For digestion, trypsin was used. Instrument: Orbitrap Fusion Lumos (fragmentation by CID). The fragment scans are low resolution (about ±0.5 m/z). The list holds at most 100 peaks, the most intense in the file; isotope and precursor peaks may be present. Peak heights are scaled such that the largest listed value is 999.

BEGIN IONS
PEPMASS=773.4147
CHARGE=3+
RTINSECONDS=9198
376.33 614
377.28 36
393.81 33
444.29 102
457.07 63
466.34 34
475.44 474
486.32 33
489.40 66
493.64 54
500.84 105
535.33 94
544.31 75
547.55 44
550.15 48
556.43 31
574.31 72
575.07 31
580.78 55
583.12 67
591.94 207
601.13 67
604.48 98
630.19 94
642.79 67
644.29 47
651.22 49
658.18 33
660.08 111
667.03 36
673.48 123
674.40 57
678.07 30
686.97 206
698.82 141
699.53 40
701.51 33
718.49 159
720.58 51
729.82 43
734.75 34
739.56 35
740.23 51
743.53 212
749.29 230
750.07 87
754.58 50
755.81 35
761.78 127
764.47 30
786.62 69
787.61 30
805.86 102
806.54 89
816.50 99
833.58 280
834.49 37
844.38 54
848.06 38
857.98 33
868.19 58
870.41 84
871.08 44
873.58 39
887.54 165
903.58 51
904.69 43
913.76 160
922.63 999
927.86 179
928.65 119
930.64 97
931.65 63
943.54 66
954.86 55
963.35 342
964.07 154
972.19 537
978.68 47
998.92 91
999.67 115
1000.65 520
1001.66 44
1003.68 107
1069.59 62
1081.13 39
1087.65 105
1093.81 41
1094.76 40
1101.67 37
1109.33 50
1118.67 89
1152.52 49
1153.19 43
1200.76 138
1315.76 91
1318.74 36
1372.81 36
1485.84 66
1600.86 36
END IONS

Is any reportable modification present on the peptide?
Yes - a TMT 6/10/11-plex tag on the N-terminus and a TMT 6/10/11-plex tag on K17.

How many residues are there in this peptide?
The peptide has 17 residues.

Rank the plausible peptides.
* (+229.16)-NSDNNLLSLDGLDNEVK(+229.16) (0.99)

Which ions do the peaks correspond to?
m/z 376.33: y1
m/z 475.44: y2
m/z 604.48: y3
m/z 718.49: y4
m/z 833.58: y5
m/z 1003.68: y7
m/z 1118.67: y8
m/z 1318.74: y10
m/z 660.08: y10++
m/z 887.54: b6
m/z 444.29: b6++
m/z 1000.65: b7
m/z 500.84: b7++
m/z 1087.65: b8
m/z 1200.76: b9
m/z 1315.76: b10
m/z 1372.81: b11
m/z 686.97: b11++
m/z 1485.84: b12
m/z 743.53: b12++
m/z 1600.86: b13
m/z 857.98: b14++
m/z 922.63: b15++
m/z 972.19: b16++
m/z 701.51: y4-NH3
m/z 816.50: y5-NH3
m/z 1101.67: y8-NH3
m/z 870.41: b6-NH3
m/z 1069.59: b8-H2O
m/z 535.33: b8-H2O++
m/z 591.94: b9-H2O++
m/z 913.76: b15-H2O++
m/z 963.35: b16-H2O++
m/z 377.28: y1 iso1
m/z 834.49: y5 iso1
m/z 1001.66: b7 iso1

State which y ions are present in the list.
y1, y2, y3, y4, y5, y7, y8 and y10.

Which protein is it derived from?
Trafficking protein particle complex subunit 8 (TRAPPC8, Q9Y2L5), residues 272 to 288.

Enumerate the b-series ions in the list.
b6, b7, b8, b9, b10, b11, b12, b13, b14, b15 and b16.

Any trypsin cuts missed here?
Zero.